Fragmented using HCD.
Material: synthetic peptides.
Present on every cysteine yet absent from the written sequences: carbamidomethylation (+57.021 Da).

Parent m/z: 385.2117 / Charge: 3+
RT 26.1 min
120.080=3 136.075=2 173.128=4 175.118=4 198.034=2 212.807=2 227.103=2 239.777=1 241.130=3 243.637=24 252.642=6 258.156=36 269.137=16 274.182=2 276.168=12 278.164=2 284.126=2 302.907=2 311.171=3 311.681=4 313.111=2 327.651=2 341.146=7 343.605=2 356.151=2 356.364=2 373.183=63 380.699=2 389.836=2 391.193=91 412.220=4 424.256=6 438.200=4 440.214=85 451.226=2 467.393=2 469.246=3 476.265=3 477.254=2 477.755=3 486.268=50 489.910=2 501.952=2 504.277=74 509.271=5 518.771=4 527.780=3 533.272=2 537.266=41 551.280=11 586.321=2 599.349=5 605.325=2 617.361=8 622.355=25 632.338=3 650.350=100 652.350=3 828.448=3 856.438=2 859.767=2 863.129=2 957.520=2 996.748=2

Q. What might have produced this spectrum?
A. {"VPEGGPLLDTR": 0.99}

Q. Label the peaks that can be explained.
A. b7 (650.350), y3 (391.193), b5 (440.214), y4 (504.277), y3-H2O (373.183), y4-H2O (486.268), b6 (537.266), y2-H2O (258.156), a7 (622.355), y4-H2O²⁺ (243.637), y2 (276.168), PEGGPL internal (551.280), y5 (617.361), PEGG internal (341.146), y4²⁺ (252.642), y5-H2O (599.349), a6 (509.271), a5 (412.220), y10-H2O²⁺ (518.771), PEGGP internal (438.200), y1 (175.118), y10²⁺ (527.780), b7-H2O (632.338), PEG internal (284.126), PE internal (227.103)

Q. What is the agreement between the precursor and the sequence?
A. The calculated m/z comes out at 385.2119, for an error of -0.5 ppm.

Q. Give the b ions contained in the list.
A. b5, b6 and b7.